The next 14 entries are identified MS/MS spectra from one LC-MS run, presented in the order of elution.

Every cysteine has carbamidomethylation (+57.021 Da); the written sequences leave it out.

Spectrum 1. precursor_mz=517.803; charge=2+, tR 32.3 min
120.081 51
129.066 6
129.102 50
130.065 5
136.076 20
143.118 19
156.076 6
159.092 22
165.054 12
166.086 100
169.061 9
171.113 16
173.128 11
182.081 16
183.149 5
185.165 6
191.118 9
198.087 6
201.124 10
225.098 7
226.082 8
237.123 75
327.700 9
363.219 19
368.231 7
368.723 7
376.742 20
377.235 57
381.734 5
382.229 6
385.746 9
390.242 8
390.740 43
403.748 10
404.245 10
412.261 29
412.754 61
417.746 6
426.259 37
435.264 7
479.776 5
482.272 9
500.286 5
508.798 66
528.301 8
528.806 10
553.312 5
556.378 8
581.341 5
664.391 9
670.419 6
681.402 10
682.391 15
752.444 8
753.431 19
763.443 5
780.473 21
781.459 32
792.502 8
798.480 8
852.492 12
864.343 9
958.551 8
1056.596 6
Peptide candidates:
  QNKKSLVAF	0.99
Modifications: none
Measured neutral mass: 1033.591 Da
Explained peaks: 166.086 y1 | 237.123 y2 | 664.391 y6 | 792.502 y7 | 798.480 b7 | 435.264 b8++ | 225.098 b2-H2O | 226.082 b2-NH3 | 482.272 b4-NH3 | 681.402 b6-H2O | 682.391 b6-NH3 | 780.473 b7-H2O | 781.459 b7-NH3 | 390.740 b7-H2O++ | 852.492 b8-NH3 | 426.259 b8-H2O++ | 508.798 precursor-H2O++ | 143.118 int(VA-CO) | 171.113 int(VA) | 173.128 int(SL-CO) | 201.124 int(SL) | 120.081 imm(F)

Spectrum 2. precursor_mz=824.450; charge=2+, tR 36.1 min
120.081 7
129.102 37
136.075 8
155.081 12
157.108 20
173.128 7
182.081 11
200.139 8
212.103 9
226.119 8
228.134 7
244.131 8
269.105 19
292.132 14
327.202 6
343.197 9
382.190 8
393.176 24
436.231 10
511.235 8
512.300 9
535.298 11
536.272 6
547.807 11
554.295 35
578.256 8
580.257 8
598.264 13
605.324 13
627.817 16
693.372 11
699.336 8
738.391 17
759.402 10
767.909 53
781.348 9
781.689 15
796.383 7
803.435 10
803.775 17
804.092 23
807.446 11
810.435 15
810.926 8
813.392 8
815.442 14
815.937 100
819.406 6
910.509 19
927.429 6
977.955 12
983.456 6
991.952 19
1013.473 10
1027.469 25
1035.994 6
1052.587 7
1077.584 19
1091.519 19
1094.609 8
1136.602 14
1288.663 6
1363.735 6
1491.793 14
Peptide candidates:
  RQLNPESIRPGGPGGL	0.90
Modifications: none
Measured neutral mass: 1646.885 Da
Explained peaks: 343.197 y4 | 554.295 y7 | 910.509 y10 | 1136.602 y12 | 1363.735 y14 | 1491.793 y15 | 512.300 b4 | 738.391 b6 | 1094.609 b9 | 547.807 b9++ | 228.134 y3-H2O | 693.372 y8-NH3 | 1077.584 b9-NH3 | 815.442 precursor-H2O++ | 815.937 precursor-NH3++ | 212.103 int(PGG)

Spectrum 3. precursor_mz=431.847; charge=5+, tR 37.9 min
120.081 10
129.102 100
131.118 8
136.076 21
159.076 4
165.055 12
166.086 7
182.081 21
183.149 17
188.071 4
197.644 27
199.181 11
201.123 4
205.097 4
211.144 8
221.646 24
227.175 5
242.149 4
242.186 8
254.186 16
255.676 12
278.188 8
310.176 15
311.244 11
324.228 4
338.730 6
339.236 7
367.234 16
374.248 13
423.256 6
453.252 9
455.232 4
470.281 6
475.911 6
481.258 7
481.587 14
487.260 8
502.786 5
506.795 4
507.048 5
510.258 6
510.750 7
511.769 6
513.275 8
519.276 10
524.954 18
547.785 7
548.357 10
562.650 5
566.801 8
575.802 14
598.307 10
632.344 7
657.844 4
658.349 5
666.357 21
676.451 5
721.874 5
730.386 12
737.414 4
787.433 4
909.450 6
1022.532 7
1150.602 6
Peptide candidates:
  MKPILLQGHERSITQIKY	0.90
Modifications: none
Measured neutral mass: 2154.199 Da
Explained peaks: 182.081 y1 | 310.176 y2 | 423.256 y3 | 666.357 y11++ | 730.386 y12++ | 487.260 y12+++ | 524.954 y13+++ | 562.650 y14+++ | 470.281 b4 | 657.844 y11-NH3++ | 721.874 y12-NH3++ | 453.252 b4-NH3 | 324.228 int(PIL) | 339.236 int(KPI) | 136.076 imm(Y) | 658.349 y11-NH3++ isotope

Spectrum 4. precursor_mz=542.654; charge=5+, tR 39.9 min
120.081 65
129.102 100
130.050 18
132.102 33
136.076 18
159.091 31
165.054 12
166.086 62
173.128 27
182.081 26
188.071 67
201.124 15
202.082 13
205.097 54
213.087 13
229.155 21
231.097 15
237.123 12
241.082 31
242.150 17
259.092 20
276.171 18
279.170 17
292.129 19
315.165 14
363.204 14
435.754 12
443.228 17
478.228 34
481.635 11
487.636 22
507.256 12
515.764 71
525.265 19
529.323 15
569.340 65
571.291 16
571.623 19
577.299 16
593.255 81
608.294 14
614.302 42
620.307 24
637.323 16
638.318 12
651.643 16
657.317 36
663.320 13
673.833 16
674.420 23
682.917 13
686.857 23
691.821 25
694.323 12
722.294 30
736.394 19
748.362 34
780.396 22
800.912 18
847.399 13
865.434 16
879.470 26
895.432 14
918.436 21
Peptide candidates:
  KFSDDEEEEEVVKDGRPKWNSW	0.99
Modifications: none
Measured neutral mass: 2708.234 Da
Explained peaks: 205.097 y1 | 292.129 y2 | 515.764 y8++ | 637.323 y10++ | 686.857 y11++ | 736.394 y12++ | 800.912 y13++ | 865.434 y14++ | 577.299 y14+++ | 620.307 y15+++ | 663.320 y16+++ | 276.171 b2 | 363.204 b3 | 478.228 b4 | 593.255 b5 | 722.294 b6 | 507.256 y8-NH3++ | 120.081 imm(F) | 159.091 imm(W)

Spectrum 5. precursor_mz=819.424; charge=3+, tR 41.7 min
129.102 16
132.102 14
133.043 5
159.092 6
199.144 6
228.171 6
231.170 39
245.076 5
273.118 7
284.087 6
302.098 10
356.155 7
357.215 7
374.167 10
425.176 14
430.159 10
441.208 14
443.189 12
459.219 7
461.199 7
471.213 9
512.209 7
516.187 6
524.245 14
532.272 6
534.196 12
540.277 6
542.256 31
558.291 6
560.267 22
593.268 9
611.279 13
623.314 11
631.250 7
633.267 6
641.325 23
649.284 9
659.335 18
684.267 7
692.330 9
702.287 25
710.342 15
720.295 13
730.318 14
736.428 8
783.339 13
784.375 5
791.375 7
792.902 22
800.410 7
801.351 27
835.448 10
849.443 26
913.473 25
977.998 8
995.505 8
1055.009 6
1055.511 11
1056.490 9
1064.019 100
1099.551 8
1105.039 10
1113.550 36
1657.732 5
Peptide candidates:
  VKEISQDSLAARDGNIQEGDVVL	0.90
Modifications: none
Measured neutral mass: 2455.250 Da
Explained peaks: 132.102 y1 | 231.170 y2 | 228.171 b2 | 357.215 b3 | 800.410 b7 | 792.902 b15++ | 849.443 b16++ | 913.473 b17++ | 977.998 b18++ | 1064.019 b20++ | 1113.550 b21++ | 1055.009 b20-H2O++ | 1055.511 b20-NH3++ | 1105.039 b21-NH3++ | 284.087 int(EGD-H2O) | 302.098 int(EGD) | 430.159 int(QEGD)

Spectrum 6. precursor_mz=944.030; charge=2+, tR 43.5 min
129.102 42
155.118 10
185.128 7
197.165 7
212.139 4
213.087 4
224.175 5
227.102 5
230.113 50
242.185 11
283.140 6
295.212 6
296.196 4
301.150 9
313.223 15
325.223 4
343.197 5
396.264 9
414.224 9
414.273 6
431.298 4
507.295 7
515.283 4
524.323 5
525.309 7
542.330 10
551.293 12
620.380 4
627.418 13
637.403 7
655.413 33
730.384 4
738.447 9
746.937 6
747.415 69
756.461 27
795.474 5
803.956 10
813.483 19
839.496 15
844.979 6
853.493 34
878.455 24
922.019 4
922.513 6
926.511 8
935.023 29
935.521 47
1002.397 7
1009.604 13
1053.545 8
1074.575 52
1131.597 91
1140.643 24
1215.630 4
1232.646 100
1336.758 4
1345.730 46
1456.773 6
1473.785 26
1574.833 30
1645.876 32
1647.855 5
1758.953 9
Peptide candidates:
  KLATQLTGPVMPVRNVY	0.99
Modifications: none
Measured neutral mass: 1886.045 Da
Explained peaks: 551.293 y4 | 747.415 y6 | 878.455 y7 | 1074.575 y9 | 1131.597 y10 | 1232.646 y11 | 1345.730 y12 | 1473.785 y13 | 1574.833 y14 | 1645.876 y15 | 1758.953 y16 | 242.185 b2 | 313.223 b3 | 414.273 b4 | 542.330 b5 | 655.413 b6 | 756.461 b7 | 813.483 b8 | 1009.604 b10 | 1140.643 b11 | 1336.758 b13 | 746.937 b14++ | 803.956 b15++ | 853.493 b16++ | 730.384 y6-NH3 | 1456.773 y13-NH3 | 224.175 b2-H2O | 295.212 b3-H2O | 296.196 b3-NH3 | 396.264 b4-H2O | 524.323 b5-H2O | 637.403 b6-H2O | 738.447 b7-H2O | 795.474 b8-H2O | 844.979 b16-NH3++ | 627.418 a6 | 935.023 precursor-H2O++ | 935.521 precursor-NH3++ | 185.128 int(LA) | 230.113 int(TQ) | 283.140 int(ATQ-H2O) | 301.150 int(ATQ) | 343.197 int(TQL)

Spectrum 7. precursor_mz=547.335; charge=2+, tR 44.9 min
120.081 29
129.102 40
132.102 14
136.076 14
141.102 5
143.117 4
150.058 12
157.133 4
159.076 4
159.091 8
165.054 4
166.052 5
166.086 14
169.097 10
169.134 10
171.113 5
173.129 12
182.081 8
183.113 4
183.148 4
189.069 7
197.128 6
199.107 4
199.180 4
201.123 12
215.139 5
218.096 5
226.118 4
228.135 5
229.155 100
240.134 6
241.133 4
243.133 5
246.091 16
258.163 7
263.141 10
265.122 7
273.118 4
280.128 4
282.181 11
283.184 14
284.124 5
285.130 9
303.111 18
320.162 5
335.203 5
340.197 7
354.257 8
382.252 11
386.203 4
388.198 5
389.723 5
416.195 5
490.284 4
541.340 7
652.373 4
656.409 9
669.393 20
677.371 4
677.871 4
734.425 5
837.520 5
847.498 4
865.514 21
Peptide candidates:
  KELGIQPVPL	0.90
Modifications: none
Measured neutral mass: 1092.655 Da
Explained peaks: 132.102 y1 | 229.155 y2 | 541.340 b5 | 669.393 b6 | 335.203 b6++ | 865.514 b8 | 240.134 b2-H2O | 652.373 b6-NH3 | 847.498 b8-H2O | 837.520 a8

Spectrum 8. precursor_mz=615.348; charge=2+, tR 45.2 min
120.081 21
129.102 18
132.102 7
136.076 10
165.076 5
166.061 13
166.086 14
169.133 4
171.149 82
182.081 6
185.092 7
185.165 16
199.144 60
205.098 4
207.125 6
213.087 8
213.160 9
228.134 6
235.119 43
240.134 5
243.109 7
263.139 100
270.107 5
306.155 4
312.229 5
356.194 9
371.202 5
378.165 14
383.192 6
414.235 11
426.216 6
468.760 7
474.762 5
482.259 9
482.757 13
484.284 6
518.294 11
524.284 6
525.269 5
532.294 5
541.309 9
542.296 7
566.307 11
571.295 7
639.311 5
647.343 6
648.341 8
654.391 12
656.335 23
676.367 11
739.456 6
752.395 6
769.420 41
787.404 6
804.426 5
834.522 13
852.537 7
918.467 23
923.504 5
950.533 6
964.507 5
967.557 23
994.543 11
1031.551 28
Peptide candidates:
  VVINQKGIDPF	0.99
Modifications: none
Measured neutral mass: 1228.681 Da
Explained peaks: 166.086 y1 | 263.139 y2 | 378.165 y3 | 676.367 y6 | 804.426 y7 | 918.467 y8 | 1031.551 y9 | 199.144 b2 | 312.229 b3 | 852.537 b8 | 967.557 b9 | 484.284 b9++ | 787.404 y7-NH3 | 834.522 b8-H2O | 950.533 b9-NH3 | 171.149 a2 | 185.092 int(DP-CO) | 185.165 int(VI-CO) | 213.087 int(DP) | 213.160 int(VI) | 228.134 int(IN) | 243.109 int(NQ) | 356.194 int(INQ) | 371.202 int(NQK) | 383.192 int(GIDP) | 414.235 int(KGID) | 120.081 imm(F)

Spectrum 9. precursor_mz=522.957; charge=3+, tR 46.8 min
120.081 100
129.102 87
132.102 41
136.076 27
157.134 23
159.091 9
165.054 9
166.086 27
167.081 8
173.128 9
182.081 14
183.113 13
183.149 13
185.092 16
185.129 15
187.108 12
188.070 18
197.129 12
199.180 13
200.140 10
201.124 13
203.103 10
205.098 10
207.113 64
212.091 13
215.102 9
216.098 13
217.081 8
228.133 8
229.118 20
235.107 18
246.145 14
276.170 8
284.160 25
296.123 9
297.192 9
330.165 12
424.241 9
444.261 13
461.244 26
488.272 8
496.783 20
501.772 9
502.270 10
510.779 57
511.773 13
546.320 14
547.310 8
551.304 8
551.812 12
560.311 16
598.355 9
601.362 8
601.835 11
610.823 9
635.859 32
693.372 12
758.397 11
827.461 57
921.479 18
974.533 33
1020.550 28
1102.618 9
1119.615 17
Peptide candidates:
  KFKGPFTDVVTTNL	0.90
Modifications: none
Measured neutral mass: 1565.849 Da
Explained peaks: 132.102 y1 | 246.145 y2 | 547.310 y5 | 276.170 b2 | 921.479 b8 | 461.244 b8++ | 1020.550 b9 | 510.779 b9++ | 1119.615 b10 | 560.311 b10++ | 228.133 y2-H2O | 229.118 y2-NH3 | 330.165 y3-NH3 | 444.261 b4-NH3 | 501.772 b9-H2O++ | 502.270 b9-NH3++ | 551.304 b10-H2O++ | 601.835 b11-H2O++ | 120.081 imm(F)

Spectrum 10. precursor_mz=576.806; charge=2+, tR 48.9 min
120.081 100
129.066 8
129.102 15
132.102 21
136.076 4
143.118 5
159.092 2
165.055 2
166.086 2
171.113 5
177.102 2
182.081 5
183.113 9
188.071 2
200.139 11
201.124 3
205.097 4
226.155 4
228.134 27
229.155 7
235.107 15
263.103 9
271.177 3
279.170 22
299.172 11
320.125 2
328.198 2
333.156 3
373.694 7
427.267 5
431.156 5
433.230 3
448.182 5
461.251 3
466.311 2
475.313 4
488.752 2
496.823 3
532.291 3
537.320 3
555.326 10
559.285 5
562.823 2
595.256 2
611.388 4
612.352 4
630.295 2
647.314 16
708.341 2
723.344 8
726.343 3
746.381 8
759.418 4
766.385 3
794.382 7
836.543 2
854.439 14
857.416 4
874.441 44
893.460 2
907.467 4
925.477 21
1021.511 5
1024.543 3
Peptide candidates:
  GAVAKQGFDFL	0.99
Modifications: none
Measured neutral mass: 1151.597 Da
Explained peaks: 132.102 y1 | 279.170 y2 | 726.343 y6 | 854.439 y7 | 925.477 y8 | 1024.543 y9 | 129.066 b2 | 228.134 b3 | 299.172 b4 | 427.267 b5 | 555.326 b6 | 612.352 b7 | 759.418 b8 | 874.441 b9 | 1021.511 b10 | 708.341 y6-H2O | 907.467 y8-H2O | 537.320 b6-H2O | 857.416 b9-NH3 | 200.139 a3 | 271.177 a4 | 143.118 int(AV-CO) | 171.113 int(AV) | 177.102 int(GF-CO) | 205.097 int(GF) | 235.107 int(FD-CO) | 263.103 int(FD) | 320.125 int(GFD) | 328.198 int(AKQ) | 333.156 int(QGF) | 448.182 int(QGFD) | 461.251 int(KQGF) | 120.081 imm(F)

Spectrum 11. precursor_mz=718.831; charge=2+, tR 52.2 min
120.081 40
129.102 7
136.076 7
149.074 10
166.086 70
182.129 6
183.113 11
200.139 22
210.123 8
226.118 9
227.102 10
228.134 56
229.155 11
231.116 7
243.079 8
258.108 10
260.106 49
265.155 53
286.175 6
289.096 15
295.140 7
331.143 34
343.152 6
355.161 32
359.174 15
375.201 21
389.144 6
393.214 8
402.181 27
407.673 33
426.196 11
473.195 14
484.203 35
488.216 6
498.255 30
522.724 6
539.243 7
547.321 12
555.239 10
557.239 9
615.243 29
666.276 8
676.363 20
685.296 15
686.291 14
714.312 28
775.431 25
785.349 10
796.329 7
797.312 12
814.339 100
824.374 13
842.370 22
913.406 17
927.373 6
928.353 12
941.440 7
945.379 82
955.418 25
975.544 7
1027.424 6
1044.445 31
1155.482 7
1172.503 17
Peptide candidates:
  MQAPEQEMVQVF	0.98
Modifications: none
Measured neutral mass: 1435.647 Da
Explained peaks: 166.086 y1 | 265.155 y2 | 393.214 y3 | 260.106 b2 | 331.143 b3 | 557.239 b5 | 685.296 b6 | 814.339 b7 | 945.379 b8 | 1044.445 b9 | 1172.503 b10 | 375.201 y3-H2O | 243.079 b2-NH3 | 796.329 b7-H2O | 797.312 b7-NH3 | 927.373 b8-H2O | 928.353 b8-NH3 | 1027.424 b9-NH3 | 1155.482 b10-NH3 | 200.139 int(VQ-CO) | 227.102 int(PE) | 228.134 int(VQ) | 231.116 int(MV) | 258.108 int(EQ) | 355.161 int(PEQ) | 359.174 int(MVQ) | 426.196 int(QAPE) | 484.203 int(PEQE) | 488.216 int(QEMV) | 615.243 int(PEQEM) | 714.312 int(PEQEMV) | 120.081 imm(F)

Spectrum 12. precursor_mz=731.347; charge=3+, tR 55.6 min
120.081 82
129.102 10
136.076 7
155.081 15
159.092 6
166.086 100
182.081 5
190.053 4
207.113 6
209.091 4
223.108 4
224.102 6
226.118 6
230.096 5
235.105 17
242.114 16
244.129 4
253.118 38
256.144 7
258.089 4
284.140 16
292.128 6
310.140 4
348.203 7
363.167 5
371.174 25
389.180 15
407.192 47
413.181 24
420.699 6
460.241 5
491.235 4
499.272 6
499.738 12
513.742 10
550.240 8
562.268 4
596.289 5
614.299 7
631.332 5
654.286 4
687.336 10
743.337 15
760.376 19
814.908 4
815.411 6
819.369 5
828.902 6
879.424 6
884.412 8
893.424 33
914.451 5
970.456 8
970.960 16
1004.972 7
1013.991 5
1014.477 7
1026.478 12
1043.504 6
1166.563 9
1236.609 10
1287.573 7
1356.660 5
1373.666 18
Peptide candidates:
  CPLKDEPWPIHPWEPGSF	0.99
Modifications: only the fixed ones
Measured neutral mass: 2191.019 Da
Explained peaks: 166.086 y1 | 253.118 y2 | 310.140 y3 | 407.192 y4 | 819.369 y7 | 1166.563 y10 | 258.089 b2 | 371.174 b3 | 499.272 b4 | 614.299 b5 | 743.337 b6 | 420.699 b7++ | 1026.478 b8 | 513.742 b8++ | 562.268 b9++ | 1236.609 b10 | 1373.666 b11 | 687.336 b11++ | 828.902 b13++ | 893.424 b14++ | 970.456 b16++ | 1013.991 b17++ | 235.105 y2-H2O | 292.128 y3-H2O | 389.180 y4-H2O | 596.289 b5-H2O | 363.167 b6-H2O++ | 884.412 b14-H2O++ | 1004.972 b17-H2O++ | 230.096 a2 | 155.081 int(PG) | 224.102 int(PGS-H2O) | 242.114 int(PGS) | 244.129 int(KD) | 256.144 int(PW-CO) | 284.140 int(PW) | 348.203 int(PIH) | 413.181 int(EPW) | 550.240 int(HPWE) | 631.332 int(PWPIH) | 654.286 int(PWEPGS) | 760.376 int(PIHPWE) | 120.081 imm(F) | 159.092 imm(W) | 970.960 b16++ isotope

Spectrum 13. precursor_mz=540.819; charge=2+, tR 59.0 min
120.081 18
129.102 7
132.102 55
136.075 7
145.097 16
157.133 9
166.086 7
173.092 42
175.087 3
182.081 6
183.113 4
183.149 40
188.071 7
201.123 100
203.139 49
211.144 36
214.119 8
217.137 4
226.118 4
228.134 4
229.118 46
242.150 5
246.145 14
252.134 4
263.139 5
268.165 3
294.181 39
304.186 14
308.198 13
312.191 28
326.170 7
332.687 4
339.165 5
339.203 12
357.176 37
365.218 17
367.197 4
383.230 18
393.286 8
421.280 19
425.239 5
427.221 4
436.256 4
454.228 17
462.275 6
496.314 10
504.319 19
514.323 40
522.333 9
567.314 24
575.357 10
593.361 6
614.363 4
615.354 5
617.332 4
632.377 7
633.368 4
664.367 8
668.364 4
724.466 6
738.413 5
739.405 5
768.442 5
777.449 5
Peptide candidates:
  DLQPLPITAL	0.99
Modifications: none
Measured neutral mass: 1079.623 Da
Explained peaks: 132.102 y1 | 203.139 y2 | 304.186 y3 | 514.323 y5 | 724.466 y7 | 229.118 b2 | 357.176 b3 | 454.228 b4 | 567.314 b5 | 664.367 b6 | 777.449 b7 | 496.314 y5-H2O | 339.165 b3-H2O | 201.123 a2 | 145.097 int(TA-CO) | 173.092 int(TA) | 183.149 int(PL-CO) | 211.144 int(PL) | 226.118 int(QP) | 242.150 int(LQ) | 294.181 int(PIT-H2O) | 308.198 int(PLP) | 312.191 int(PIT) | 339.203 int(LQP) | 383.230 int(PITA) | 421.280 int(PLPI) | 436.256 int(QPLP) | 593.361 int(PLPITA)

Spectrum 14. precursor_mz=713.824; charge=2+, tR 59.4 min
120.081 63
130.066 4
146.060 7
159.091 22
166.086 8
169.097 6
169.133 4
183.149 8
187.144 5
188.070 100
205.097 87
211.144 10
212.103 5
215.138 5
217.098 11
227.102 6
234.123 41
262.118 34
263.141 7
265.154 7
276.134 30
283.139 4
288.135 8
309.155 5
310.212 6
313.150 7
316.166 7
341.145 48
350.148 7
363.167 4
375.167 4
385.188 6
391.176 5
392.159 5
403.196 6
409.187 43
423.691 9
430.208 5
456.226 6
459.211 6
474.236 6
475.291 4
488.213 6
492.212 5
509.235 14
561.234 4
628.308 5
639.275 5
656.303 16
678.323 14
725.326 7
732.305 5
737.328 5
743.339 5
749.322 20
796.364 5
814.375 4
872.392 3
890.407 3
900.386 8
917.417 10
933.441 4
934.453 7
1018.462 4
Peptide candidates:
  NFFPENPAFSAW	0.99
Modifications: none
Measured neutral mass: 1425.633 Da
Explained peaks: 205.097 y1 | 276.134 y2 | 363.167 y3 | 678.323 y6 | 1018.462 y9 | 262.118 b2 | 409.187 b3 | 749.322 b6 | 917.417 b8 | 391.176 b3-H2O | 392.159 b3-NH3 | 732.305 b6-NH3 | 900.386 b8-NH3 | 234.123 a2 | 169.097 int(PA) | 212.103 int(NP) | 227.102 int(PE) | 283.139 int(NPA) | 316.166 int(PAF) | 341.145 int(PEN) | 403.196 int(PAFS) | 430.208 int(NPAF) | 474.236 int(PAFSA) | 488.213 int(FPEN) | 509.235 int(PENPA) | 656.303 int(PENPAF) | 120.081 imm(F) | 159.091 imm(W)

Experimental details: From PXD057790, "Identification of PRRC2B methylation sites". Material from Homo sapiens was analysed. Anti-HA immunoprecipitation from HEK 293T cells; S-trap digestion with chymotrypsin, reduction and alkylation, Oasis HLB cleanup; nanoAcquity nanoLC on Q Exactive Plus, DDA Top10; Proteome Discoverer search for arginine methylation. Sample conditions: strain: HEK 293T; extract: chymotrypsin digest. Proteolysis was carried out with chymotrypsin. The fragmentation method was HCD.